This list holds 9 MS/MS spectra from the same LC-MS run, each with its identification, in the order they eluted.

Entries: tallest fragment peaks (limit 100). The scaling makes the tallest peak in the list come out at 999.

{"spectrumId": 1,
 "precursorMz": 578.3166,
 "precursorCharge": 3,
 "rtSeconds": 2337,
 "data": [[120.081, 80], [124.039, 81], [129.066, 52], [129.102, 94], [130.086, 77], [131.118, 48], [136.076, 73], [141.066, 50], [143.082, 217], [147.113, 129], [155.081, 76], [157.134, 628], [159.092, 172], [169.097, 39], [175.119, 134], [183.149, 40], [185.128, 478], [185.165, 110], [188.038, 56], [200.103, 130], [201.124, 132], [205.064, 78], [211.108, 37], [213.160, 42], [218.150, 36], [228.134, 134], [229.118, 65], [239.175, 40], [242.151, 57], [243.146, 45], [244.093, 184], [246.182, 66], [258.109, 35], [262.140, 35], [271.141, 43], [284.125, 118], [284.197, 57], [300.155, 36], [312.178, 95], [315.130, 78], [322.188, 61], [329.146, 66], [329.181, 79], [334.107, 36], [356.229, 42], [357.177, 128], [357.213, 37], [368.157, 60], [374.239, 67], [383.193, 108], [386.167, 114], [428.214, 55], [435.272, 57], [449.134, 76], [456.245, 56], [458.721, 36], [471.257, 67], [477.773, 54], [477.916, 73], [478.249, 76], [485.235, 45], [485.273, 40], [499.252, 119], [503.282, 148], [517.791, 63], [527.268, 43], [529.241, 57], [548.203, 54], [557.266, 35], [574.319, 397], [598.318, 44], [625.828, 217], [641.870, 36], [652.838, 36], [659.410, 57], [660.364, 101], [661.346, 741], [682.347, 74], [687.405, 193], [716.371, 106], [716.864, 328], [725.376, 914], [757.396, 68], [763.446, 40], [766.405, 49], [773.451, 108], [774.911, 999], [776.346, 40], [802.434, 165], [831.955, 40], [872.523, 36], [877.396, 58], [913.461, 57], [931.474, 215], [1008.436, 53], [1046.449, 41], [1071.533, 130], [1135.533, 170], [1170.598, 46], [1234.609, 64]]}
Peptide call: ALVQASERDTNLIFR, confident
Peaks accounted for:
* 774.911 = y(13)²⁺
* 725.376 = y(12)²⁺
* 661.346 = y(11)²⁺
* 157.134 = a(2)
* 185.128 = b(2)
* 716.864 = y(12)-NH3²⁺
* 625.828 = y(10)²⁺
* 175.119 = y(1)
* 228.134 = internal VQ
* 185.165 = internal LV-CO
* 716.371 = y(12)-H2O²⁺
* 120.081 = immonium F
* 329.181 = internal TNL
* 682.347 = b(7)-NH3
* 517.791 = y(8)²⁺
* 322.188 = y(2)
* 284.197 = b(3)
* 435.272 = y(3)
* 527.268 = b(10)-H2O²⁺
* 213.160 = internal LV
* 763.446 = y(6)
* 652.838 = y(11)-NH3²⁺
Likely interfering peptide: AAGADIVGM[Oxidation]EDLAEQVK (3+, m/z 578.29): b(2) 143.082, y(1) 147.113, b(3) 200.103, y(2) 246.182, b(4) 271.141, y(3) 374.239, b(5) 386.167, b(6) 499.252, y(4) 503.282, y(5) 574.319, b(7) 598.318, y(6) 687.405, y(7) 802.434, y(8) 931.474, b(11) 1046.449, y(10) 1135.533

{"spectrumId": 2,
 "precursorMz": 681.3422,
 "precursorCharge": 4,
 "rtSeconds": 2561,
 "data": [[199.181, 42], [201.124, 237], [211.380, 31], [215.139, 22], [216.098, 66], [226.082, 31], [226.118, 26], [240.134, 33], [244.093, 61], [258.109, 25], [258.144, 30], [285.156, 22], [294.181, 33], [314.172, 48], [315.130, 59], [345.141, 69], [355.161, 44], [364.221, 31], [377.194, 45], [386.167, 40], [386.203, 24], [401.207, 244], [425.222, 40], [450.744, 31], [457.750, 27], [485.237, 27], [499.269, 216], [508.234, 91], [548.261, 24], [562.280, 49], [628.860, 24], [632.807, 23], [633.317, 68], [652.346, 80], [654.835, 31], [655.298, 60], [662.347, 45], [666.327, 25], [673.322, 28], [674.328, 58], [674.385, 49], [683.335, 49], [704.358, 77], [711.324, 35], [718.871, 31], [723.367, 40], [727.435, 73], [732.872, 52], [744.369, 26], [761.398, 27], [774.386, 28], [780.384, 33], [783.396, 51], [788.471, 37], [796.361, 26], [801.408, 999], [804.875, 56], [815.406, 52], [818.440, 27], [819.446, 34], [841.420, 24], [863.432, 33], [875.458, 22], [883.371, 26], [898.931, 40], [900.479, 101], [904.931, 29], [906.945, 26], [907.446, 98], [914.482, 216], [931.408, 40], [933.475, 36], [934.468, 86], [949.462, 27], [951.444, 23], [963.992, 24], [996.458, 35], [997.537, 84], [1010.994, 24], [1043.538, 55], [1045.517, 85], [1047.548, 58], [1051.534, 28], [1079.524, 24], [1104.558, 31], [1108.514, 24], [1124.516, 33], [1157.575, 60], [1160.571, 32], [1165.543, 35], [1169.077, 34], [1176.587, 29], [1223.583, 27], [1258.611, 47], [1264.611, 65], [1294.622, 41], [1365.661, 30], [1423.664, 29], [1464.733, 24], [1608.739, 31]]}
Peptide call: TVGQEAVQIHGGMGVTNELPAAHMFK, confident
Peaks accounted for:
* 801.408 = y(7)
* 401.207 = y(7)²⁺
* 201.124 = b(2)
* 914.482 = y(8)
* 508.234 = internal PAAHM
* 1045.517 = b(21)²⁺
* 704.358 = y(6)
* 345.141 = internal TNE
* 633.317 = y(5)
* 216.098 = internal TN
* 244.093 = internal NE
* 1157.575 = y(10)
* 655.298 = internal PAAHMF
* 315.130 = internal GQE
* 674.328 = b(14)-H2O²⁺
* 1043.538 = y(9)
* 732.872 = b(15)²⁺
* 783.396 = b(16)²⁺
* 562.280 = y(4)
* 683.335 = b(14)²⁺
* 1258.611 = y(11)
* 377.194 = internal PAAH
* 425.222 = y(3)
* 386.167 = internal GQEA
* 898.931 = y(17)²⁺
* 1169.077 = y(22)²⁺
* 294.181 = y(2)
* 240.134 = b(3)-H2O
* 1160.571 = b(12)-NH3
* 1104.558 = y(21)²⁺
* 226.082 = internal NE-H2O
* 1365.661 = b(14)
* 258.144 = b(3)
* 904.931 = b(18)²⁺
* 774.386 = b(16)-H2O²⁺
* 457.750 = y(8)²⁺
* 258.109 = internal QE
* 386.203 = b(4)
* 1010.994 = y(19)-NH3²⁺
* 1464.733 = b(15)
* 841.420 = y(24)³⁺
* 285.156 = internal VGQ

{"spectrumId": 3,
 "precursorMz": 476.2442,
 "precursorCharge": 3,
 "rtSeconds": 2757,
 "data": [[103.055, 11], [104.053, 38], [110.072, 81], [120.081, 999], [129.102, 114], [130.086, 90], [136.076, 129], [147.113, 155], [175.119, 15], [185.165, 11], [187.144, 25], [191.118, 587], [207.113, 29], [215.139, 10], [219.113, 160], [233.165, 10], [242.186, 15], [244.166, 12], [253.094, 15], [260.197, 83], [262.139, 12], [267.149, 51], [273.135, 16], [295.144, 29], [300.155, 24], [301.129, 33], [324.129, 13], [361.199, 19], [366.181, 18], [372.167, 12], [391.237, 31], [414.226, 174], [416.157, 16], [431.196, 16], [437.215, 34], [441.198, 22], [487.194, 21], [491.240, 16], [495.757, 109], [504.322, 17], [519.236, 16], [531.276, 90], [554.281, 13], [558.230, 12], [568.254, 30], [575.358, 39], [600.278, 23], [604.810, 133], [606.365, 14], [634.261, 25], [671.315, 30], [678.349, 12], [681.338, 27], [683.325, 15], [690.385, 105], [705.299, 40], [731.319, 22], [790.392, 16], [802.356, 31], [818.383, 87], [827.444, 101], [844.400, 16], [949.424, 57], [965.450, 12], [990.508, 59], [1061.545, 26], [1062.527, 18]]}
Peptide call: AFFAYHDALMLK, confident
Peaks accounted for:
* 120.081 = immonium F
* 191.118 = a(2)
* 414.226 = y(7)²⁺
* 219.113 = b(2)
* 147.113 = y(1)
* 604.810 = y(10)²⁺
* 136.076 = immonium Y
* 129.102 = y(1)-H2O
* 495.757 = y(8)²⁺
* 690.385 = y(6)
* 827.444 = y(7)
* 130.086 = y(1)-NH3
* 531.276 = y(9)²⁺
* 260.197 = y(2)
* 110.072 = immonium H
* 990.508 = y(8)
* 267.149 = internal FF-CO
* 575.358 = y(5)
* 104.053 = immonium M
* 437.215 = b(4)
* 301.129 = internal YH
* 391.237 = y(3)
* 295.144 = internal FF
* 1061.545 = y(9)
* 300.155 = internal DAL
* 600.278 = b(5)
* 487.194 = internal AYHD
* 366.181 = b(3)
* 504.322 = y(4)
* 273.135 = internal YH-CO
* 431.196 = internal DALM
* 416.157 = internal YHD
* 519.236 = internal FAYH
* 253.094 = internal HD
* 242.186 = y(2)-H2O
* 324.129 = internal HDA
* 372.167 = internal AYH
* 678.349 = y(11)²⁺

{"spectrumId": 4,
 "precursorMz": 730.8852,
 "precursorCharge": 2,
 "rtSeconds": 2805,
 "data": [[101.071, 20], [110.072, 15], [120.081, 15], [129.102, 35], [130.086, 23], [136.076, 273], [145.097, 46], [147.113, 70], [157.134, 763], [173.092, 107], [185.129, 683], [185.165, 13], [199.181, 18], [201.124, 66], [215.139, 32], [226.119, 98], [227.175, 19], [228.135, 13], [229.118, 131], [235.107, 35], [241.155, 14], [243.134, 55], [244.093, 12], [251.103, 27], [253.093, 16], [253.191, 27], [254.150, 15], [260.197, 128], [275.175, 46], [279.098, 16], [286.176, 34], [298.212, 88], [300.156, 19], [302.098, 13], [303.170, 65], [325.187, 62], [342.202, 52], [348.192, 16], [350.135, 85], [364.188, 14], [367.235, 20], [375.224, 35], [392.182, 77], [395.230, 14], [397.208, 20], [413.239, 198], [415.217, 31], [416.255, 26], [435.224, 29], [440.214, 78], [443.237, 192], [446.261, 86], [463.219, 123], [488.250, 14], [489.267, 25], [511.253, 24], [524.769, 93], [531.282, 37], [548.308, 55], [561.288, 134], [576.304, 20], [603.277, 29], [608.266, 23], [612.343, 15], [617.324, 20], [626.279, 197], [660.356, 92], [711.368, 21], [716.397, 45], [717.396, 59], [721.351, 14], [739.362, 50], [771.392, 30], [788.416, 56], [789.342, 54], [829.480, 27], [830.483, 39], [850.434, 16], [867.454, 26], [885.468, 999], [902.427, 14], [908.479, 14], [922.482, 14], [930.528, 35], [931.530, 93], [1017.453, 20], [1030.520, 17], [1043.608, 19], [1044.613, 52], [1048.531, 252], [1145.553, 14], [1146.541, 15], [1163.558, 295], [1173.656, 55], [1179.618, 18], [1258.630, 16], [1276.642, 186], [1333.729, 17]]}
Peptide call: AILDYPQVDADLK, confident
Peaks accounted for:
* 885.468 = y(8)
* 157.134 = a(2)
* 185.129 = b(2)
* 1163.558 = y(10)
* 136.076 = immonium Y
* 1048.531 = y(9)
* 413.239 = b(4)
* 626.279 = internal PQVDAD
* 443.237 = y(8)²⁺
* 1276.642 = y(11)
* 561.288 = y(5)
* 229.118 = internal LD
* 260.197 = y(2)
* 226.119 = internal PQ
* 524.769 = y(9)²⁺
* 660.356 = y(6)
* 298.212 = b(3)
* 446.261 = y(4)
* 440.214 = internal PQVD
* 392.182 = internal LDY
* 147.113 = y(1)
* 201.124 = internal LD-CO
* 325.187 = internal PQV
* 788.416 = y(7)
* 548.308 = a(5)
* 342.202 = internal ILD
* 129.102 = y(1)-H2O
* 375.224 = y(3)
* 771.392 = y(7)-NH3
* 251.103 = internal DY-CO
* 867.454 = y(8)-H2O
* 511.253 = internal PQVDA
* 130.086 = y(1)-NH3
* 101.071 = immonium Q
* 576.304 = b(5)
* 300.156 = internal ADL
* 227.175 = internal IL
* 199.181 = internal IL-CO
* 1030.520 = y(9)-H2O
* 279.098 = internal DY
* 1258.630 = y(11)-H2O
* 1146.541 = y(10)-NH3
* 395.230 = b(4)-H2O
* 488.250 = internal YPQV
* 1145.553 = y(10)-H2O
* 302.098 = internal DAD
* 228.135 = internal QV
Likely interfering peptide: TAIELTLVQDQVK (2+, m/z 729.41): b(2) 173.092, b(3) 286.176, b(4) 415.217, y(4) 489.267, y(5) 617.324, y(6) 716.397, y(7) 829.480, y(8) 930.528, y(9) 1043.608

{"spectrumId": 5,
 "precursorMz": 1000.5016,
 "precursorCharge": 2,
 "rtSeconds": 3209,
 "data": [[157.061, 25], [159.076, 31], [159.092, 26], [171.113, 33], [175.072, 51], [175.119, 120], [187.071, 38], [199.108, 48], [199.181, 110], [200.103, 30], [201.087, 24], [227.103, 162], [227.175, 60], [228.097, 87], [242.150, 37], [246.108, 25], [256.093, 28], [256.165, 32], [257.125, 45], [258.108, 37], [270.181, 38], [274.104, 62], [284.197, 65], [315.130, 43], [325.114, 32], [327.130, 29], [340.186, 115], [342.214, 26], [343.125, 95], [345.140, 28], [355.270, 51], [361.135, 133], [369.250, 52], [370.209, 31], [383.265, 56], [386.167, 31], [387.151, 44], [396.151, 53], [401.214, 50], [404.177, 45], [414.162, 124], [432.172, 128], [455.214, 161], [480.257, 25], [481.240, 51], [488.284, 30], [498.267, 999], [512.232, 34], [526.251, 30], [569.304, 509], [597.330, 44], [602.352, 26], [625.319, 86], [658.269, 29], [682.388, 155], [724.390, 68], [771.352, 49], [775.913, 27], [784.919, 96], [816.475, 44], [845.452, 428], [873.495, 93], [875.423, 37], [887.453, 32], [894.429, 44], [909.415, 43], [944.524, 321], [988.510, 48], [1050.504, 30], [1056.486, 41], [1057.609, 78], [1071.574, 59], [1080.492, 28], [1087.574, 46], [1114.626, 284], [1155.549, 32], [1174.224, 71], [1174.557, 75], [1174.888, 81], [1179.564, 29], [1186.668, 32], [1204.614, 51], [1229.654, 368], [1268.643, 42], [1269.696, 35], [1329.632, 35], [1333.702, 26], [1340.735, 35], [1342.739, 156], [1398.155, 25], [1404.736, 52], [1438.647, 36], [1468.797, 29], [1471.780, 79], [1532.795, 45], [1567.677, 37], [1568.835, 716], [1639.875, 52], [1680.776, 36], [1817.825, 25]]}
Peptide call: SSADAPEIDGLVYIAPPER, confident
Peaks accounted for:
* 498.267 = y(4)
* 1568.835 = y(14)
* 569.304 = y(5)
* 845.452 = y(7)
* 1229.654 = y(11)
* 944.524 = y(8)
* 1114.626 = y(10)
* 227.103 = internal PE
* 455.214 = internal PEID
* 1342.739 = y(12)
* 682.388 = y(6)
* 361.135 = b(4)
* 432.172 = b(5)
* 414.162 = b(5)-H2O
* 175.119 = y(1)
* 340.186 = internal PEI
* 784.919 = y(14)²⁺
* 343.125 = b(4)-H2O
* 228.097 = b(3)-H2O
* 625.319 = internal PEIDGL
* 1471.780 = y(13)
* 1057.609 = y(9)
* 274.104 = internal SAD
* 1639.875 = y(15)
* 175.072 = b(2)
* 481.240 = y(4)-NH3
* 401.214 = y(3)
* 771.352 = b(8)
* 199.108 = internal PE-CO
* 404.177 = a(5)
* 1056.486 = b(11)
* 270.181 = internal GLV
* 187.071 = internal AD
* 258.108 = internal ADA
* 512.232 = internal PEIDG
* 171.113 = internal GL
* 1155.549 = b(12)
* 159.076 = internal SA
* 658.269 = b(7)
* 345.140 = internal SADA
* 256.093 = internal SAD-H2O
* 775.913 = y(14)-H2O²⁺
* 246.108 = b(3)
* 157.061 = b(2)-H2O
* 480.257 = y(4)-H2O

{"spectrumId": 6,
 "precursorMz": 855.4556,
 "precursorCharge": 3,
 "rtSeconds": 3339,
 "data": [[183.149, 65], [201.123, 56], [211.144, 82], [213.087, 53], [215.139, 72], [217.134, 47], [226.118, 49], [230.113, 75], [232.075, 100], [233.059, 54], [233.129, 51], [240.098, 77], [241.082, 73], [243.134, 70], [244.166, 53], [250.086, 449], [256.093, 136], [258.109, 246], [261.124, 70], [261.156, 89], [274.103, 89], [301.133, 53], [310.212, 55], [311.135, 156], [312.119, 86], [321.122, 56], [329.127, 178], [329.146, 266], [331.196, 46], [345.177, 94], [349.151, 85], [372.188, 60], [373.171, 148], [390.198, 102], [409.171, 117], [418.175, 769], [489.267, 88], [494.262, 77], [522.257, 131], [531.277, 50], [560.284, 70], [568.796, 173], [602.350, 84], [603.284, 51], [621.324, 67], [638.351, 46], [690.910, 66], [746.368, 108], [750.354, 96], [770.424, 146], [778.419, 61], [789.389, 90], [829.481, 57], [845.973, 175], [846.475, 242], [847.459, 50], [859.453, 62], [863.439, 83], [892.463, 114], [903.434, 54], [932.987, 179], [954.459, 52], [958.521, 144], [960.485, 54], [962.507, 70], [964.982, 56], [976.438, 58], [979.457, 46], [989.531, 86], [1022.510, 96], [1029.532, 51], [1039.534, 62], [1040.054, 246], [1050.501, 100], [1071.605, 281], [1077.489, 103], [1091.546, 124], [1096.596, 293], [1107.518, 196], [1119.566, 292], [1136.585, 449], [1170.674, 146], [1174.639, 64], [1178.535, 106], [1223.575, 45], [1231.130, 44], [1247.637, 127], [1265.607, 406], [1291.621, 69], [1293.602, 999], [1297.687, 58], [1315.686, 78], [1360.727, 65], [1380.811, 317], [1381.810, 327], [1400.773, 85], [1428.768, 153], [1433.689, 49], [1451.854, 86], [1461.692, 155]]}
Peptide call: DTGVITLGVRESSIPFNYNLGGVR, probable
Peaks accounted for:
* 1136.585 = y(10)
* 1096.596 = y(20)²⁺
* 1119.566 = y(10)-NH3
* 1040.054 = y(19)²⁺
* 932.987 = y(17)²⁺
* 568.796 = y(10)²⁺
* 1428.768 = b(14)
* 373.171 = b(4)
* 256.093 = b(3)-H2O
* 892.463 = y(8)
* 1022.510 = y(9)-NH3
* 345.177 = a(4)
* 274.103 = b(3)
* 989.531 = y(18)²⁺
* 1400.773 = a(14)
* 1315.686 = b(13)
* 560.284 = y(10)-NH3²⁺
* 1174.639 = y(22)²⁺
* 1039.534 = y(9)
* 778.419 = y(7)
Likely interfering peptide: QEAPLVLEQVLVENK (2+, m/z 854.98): b(2) 258.109, y(2) 261.156, b(3) 329.146, y(3) 390.198, y(4) 489.267, y(5) 602.350, b(6) 638.351, y(7) 829.481, y(8) 958.521, y(9) 1071.605, y(10) 1170.674, y(12) 1380.811, y(13) 1451.854

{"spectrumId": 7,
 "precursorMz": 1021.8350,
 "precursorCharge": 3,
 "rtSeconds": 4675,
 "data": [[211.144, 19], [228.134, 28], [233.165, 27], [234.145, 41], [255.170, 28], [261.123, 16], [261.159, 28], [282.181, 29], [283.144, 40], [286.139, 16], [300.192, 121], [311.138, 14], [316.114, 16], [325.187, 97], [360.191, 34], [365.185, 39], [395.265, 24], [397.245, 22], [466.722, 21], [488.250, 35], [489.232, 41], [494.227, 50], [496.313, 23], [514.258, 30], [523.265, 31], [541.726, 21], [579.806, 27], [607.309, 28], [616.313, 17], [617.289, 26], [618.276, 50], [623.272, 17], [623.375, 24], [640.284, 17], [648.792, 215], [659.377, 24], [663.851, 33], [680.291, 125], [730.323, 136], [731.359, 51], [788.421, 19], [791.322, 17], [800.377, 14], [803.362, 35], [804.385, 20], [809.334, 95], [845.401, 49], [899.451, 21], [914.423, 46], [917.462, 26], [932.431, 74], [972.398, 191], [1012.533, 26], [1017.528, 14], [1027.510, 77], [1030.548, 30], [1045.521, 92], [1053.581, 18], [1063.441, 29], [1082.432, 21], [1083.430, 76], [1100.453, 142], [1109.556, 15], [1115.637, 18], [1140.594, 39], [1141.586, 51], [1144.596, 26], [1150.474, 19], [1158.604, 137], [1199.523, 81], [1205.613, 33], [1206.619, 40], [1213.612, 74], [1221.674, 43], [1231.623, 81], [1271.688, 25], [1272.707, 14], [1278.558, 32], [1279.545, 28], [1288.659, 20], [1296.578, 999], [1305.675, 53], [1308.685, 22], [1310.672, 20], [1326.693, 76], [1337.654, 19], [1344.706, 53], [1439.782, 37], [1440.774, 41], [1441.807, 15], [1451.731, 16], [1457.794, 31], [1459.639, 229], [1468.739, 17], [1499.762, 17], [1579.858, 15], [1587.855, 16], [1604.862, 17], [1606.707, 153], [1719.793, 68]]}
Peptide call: SVLPVYEELNSLLFYPVQYEGEEMSK, confident
Peaks accounted for:
* 1296.578 = y(11)
* 1459.639 = y(12)
* 648.792 = y(11)²⁺
* 972.398 = y(8)
* 1606.707 = y(13)
* 1100.453 = y(9)
* 730.323 = y(12)²⁺
* 680.291 = y(6)
* 300.192 = b(3)
* 325.187 = internal PVQ
* 809.334 = y(7)
* 1231.623 = b(11)
* 1199.523 = y(10)
* 1083.430 = y(9)-NH3
* 1326.693 = b(12)-H2O
* 1213.612 = b(11)-H2O
* 1719.793 = y(14)
* 1344.706 = b(12)
* 731.359 = internal PVYEEL
* 618.276 = internal PVYEE
* 494.227 = y(4)
* 234.145 = y(2)
* 1440.774 = b(13)-NH3
* 489.232 = internal PVYE
* 283.144 = internal FY-CO
* 365.185 = y(3)
* 1439.782 = b(13)-H2O
* 488.250 = internal YPVQ
* 360.191 = internal PVY
* 1278.558 = y(11)-H2O
* 1457.794 = b(13)
* 1030.548 = b(9)
* 282.181 = b(3)-H2O
* 1279.545 = y(11)-NH3
* 261.159 = internal LF
* 228.134 = internal LN
* 233.165 = internal LF-CO
* 1012.533 = b(9)-H2O
* 617.289 = internal PVQYE
* 917.462 = b(8)
* 1144.596 = b(10)
* 659.377 = b(6)
* 496.313 = b(5)
* 397.245 = b(4)
* 541.726 = y(9)-H2O²⁺
* 899.451 = b(8)-H2O
* 788.421 = b(7)
* 211.144 = internal LP
* 623.272 = y(5)
* 791.322 = y(7)-H2O
* 640.284 = y(11)-NH3²⁺
* 1604.862 = b(14)
* 316.114 = internal EGE
* 261.123 = internal YP
* 311.138 = internal FY

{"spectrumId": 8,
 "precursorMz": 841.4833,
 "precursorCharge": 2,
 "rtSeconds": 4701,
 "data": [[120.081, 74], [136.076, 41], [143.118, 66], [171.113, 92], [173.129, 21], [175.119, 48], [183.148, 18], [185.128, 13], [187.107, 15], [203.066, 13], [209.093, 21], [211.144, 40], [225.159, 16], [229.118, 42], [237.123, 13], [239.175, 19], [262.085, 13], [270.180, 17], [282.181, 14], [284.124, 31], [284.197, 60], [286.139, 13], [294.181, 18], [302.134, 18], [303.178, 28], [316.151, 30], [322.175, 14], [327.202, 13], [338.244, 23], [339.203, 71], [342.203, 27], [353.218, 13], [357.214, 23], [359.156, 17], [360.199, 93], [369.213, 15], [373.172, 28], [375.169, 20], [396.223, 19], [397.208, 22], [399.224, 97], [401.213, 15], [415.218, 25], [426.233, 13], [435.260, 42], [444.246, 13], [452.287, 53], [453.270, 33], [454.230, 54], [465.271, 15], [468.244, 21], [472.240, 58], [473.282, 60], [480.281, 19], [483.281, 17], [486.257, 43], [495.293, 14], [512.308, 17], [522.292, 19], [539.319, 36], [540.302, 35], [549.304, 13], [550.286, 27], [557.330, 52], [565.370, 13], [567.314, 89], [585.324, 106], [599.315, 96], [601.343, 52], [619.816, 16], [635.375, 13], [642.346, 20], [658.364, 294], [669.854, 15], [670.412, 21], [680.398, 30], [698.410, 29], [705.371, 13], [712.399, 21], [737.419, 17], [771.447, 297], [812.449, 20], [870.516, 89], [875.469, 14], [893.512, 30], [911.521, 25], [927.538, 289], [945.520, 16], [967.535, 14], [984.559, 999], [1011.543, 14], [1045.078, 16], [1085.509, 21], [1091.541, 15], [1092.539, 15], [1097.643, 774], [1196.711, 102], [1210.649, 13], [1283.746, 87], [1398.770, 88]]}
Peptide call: GLLDSVLGGVLGQLGGAR, confident
Peaks accounted for:
* 984.559 = y(11)
* 1097.643 = y(12)
* 771.447 = y(8)
* 658.364 = y(7)
* 927.538 = y(10)
* 585.324 = b(6)
* 1196.711 = y(13)
* 399.224 = b(4)
* 360.199 = y(4)
* 171.113 = b(2)
* 567.314 = b(6)-H2O
* 870.516 = y(9)
* 1398.770 = y(15)
* 1283.746 = y(14)
* 143.118 = a(2)
* 284.197 = b(3)
* 473.282 = y(5)
* 557.330 = a(6)
* 601.343 = y(6)
* 175.119 = y(1)
* 486.257 = b(5)
* 229.118 = internal LD
* 284.124 = internal DSV-H2O
* 680.398 = b(7)-H2O
* 893.512 = b(10)-H2O
* 316.151 = internal LDS
* 698.410 = b(7)
* 303.178 = y(3)
* 342.203 = internal LLD
* 415.218 = internal LDSV
* 911.521 = b(10)
* 357.214 = internal SVLG
* 468.244 = b(5)-H2O
* 670.412 = a(7)
* 812.449 = b(9)
* 302.134 = internal DSV
* 270.180 = internal VLG
* 737.419 = b(8)-H2O
* 187.107 = internal SV
* 967.535 = y(11)-NH3
* 203.066 = internal DS
* 327.202 = internal VLGG

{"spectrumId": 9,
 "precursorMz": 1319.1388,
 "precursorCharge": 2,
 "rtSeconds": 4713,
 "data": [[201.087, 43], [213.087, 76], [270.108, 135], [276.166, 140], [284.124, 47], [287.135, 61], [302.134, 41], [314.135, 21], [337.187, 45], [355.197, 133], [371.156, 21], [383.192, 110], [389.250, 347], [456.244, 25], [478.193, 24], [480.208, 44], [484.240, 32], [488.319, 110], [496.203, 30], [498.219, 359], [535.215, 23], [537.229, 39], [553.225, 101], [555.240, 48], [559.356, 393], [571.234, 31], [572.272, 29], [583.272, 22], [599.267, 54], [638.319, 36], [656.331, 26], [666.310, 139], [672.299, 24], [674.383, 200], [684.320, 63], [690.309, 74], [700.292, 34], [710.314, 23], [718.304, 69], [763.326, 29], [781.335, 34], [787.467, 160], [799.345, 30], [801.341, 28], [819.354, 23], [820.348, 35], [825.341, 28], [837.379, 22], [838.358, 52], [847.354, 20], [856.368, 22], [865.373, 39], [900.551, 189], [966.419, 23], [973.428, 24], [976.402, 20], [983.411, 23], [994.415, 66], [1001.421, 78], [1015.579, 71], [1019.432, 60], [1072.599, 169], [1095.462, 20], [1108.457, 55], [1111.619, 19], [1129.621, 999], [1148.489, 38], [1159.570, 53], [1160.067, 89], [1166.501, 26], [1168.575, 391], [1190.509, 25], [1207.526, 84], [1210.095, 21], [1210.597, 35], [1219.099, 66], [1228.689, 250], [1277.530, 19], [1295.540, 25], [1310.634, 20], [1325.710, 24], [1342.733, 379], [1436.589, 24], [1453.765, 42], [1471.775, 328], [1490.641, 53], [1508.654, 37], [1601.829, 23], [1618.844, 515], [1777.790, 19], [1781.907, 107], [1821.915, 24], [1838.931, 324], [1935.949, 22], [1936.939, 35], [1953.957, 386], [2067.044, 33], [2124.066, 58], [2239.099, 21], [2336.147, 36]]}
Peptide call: EATPDGIDGYFENVGGDILDAVLTR, confident
Peaks accounted for:
* 1129.621 = y(11)
* 1618.844 = y(15)
* 559.356 = y(5)
* 1168.575 = y(22)²⁺
* 1953.957 = y(18)
* 1342.733 = y(13)
* 498.219 = internal PDGID
* 389.250 = y(3)
* 1471.775 = y(14)
* 1838.931 = y(17)
* 1228.689 = y(12)
* 674.383 = y(6)
* 900.551 = y(8)
* 1072.599 = y(10)
* 787.467 = y(7)
* 276.166 = y(2)
* 666.310 = b(7)-H2O
* 270.108 = internal PDG
* 488.319 = y(4)
* 383.192 = internal PDGI
* 1781.907 = y(16)
* 553.225 = b(6)-H2O
* 1160.067 = y(22)-NH3²⁺
* 1001.421 = b(10)-H2O
* 213.087 = internal PD
* 1015.579 = y(9)
* 1219.099 = y(23)²⁺
* 684.320 = b(7)
* 1019.432 = b(10)
* 2124.066 = y(20)
* 1159.570 = y(22)-H2O²⁺
* 1490.641 = b(14)-H2O
* 838.358 = b(9)-H2O
* 555.240 = internal PDGIDG
* 284.124 = b(3)-H2O
* 201.087 = b(2)
* 1453.765 = y(14)-H2O
* 302.134 = b(3)
* 1148.489 = b(11)-H2O
* 1508.654 = b(14)
* 2336.147 = y(22)
* 1210.597 = y(23)-H2O²⁺ M+1
* 1936.939 = y(18)-NH3
* 781.335 = b(8)-H2O
* 2067.044 = y(19)
* 571.234 = b(6)
* 496.203 = b(5)-H2O
* 799.345 = b(8)
* 1166.501 = b(11)
* 1295.540 = b(12)
* 1325.710 = y(13)-NH3
* 1821.915 = y(17)-NH3
* 1601.829 = y(15)-NH3
* 856.368 = b(9)
* 1935.949 = y(18)-H2O
* 371.156 = internal TPDG
* 2239.099 = y(21)
* 1210.095 = y(23)-H2O²⁺
* 314.135 = internal TPD
* 1310.634 = p-NH3²⁺
* 1111.619 = y(11)-H2O
* 1277.530 = b(12)-H2O

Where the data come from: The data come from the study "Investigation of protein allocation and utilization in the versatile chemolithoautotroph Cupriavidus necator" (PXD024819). The sample material stems from Cupriavidus necator H16. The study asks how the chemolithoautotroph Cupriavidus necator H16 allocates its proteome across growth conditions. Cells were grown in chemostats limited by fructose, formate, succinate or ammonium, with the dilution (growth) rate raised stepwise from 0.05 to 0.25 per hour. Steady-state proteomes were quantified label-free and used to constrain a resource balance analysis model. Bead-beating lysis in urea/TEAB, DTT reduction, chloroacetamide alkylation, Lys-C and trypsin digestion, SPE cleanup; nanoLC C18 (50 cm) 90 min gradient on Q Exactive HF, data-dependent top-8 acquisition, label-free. The sample: strain: H16 (DSM 428); genome: GCA_000009285.2; material: whole cells; setting: chemostat steady state; medium: minimal medium, ammonium limitation (fructose carbon source); dilution rate: 0.20 per hour. For digestion, trypsin was used. Instrument used: Q Exactive HF. Fragmentation used: HCD.